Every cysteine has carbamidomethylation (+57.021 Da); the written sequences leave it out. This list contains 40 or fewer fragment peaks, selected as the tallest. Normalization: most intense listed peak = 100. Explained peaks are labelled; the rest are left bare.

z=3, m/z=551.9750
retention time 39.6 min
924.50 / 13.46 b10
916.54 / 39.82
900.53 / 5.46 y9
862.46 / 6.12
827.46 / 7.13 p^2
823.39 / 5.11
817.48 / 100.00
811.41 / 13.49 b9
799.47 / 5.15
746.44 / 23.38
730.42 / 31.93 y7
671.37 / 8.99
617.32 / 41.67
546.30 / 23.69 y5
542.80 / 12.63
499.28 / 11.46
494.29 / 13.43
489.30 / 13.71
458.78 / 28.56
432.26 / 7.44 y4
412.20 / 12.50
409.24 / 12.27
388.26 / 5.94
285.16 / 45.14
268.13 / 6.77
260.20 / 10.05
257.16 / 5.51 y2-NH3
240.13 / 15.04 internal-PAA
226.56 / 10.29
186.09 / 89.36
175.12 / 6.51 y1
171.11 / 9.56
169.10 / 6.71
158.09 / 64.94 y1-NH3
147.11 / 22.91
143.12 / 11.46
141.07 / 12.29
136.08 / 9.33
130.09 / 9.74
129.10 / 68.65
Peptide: MKPAAPGTGIIANGTVR (probable)
Mods: none | Molecular formula: C71H124N22O21S | Calculated mass: 1652.9032 Da | Bonds covered: 6 of 16 | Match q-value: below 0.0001 | Protein: Small ribosomal subunit protein uS5 (rpsE, H9UD80) | Location: 100-116 | Measured neutral mass: 1652.903 Da | Cleavage: one end was not made by the enzyme | Order not shown by the fragments: M1-T8, I11-A12, G14-V16

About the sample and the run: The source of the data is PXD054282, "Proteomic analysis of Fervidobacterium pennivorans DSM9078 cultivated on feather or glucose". Material from Fervidobacterium pennivorans DSM 9078 was analysed. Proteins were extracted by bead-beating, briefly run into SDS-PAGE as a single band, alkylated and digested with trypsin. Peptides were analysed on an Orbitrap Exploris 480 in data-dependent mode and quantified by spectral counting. Experimental condition: strain: DSM 9078; genome: CP003260. Proteolysis: trypsin. Analysis was carried out on Orbitrap Exploris 480.